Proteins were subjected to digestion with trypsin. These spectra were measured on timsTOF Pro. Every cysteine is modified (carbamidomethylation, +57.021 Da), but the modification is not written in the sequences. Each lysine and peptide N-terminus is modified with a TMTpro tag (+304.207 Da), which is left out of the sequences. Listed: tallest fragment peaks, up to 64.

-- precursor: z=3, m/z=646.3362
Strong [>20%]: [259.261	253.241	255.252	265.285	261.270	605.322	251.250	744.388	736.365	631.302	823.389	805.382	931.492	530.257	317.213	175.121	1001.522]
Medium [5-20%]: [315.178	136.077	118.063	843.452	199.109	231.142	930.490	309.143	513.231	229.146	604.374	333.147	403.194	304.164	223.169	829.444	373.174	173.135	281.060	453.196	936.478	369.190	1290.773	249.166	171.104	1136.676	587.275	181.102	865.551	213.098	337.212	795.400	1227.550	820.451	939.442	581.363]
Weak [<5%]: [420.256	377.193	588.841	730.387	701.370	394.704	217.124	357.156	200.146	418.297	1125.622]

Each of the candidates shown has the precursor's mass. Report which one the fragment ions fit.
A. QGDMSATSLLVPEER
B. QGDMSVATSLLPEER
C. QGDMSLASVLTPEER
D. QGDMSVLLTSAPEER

Option C: QGDMSLASVLTPEER. Match counts for b and y ions: 6 for A, 7 for B, 12 for C and 6 for D.

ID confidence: 0.99
Peaks accounted for: 605.322 is b3; 744.388 is y6; 736.365 is b4; 631.302 is y5; 823.389 is b5; 805.382 is b5-H2O; 530.257 is y4; 175.121 is y1; 1001.522 is y9; 843.452 is y7; 930.490 is y8; 513.231 is y4-NH3; 304.164 is y2; 936.478 is b6; 795.400 is a5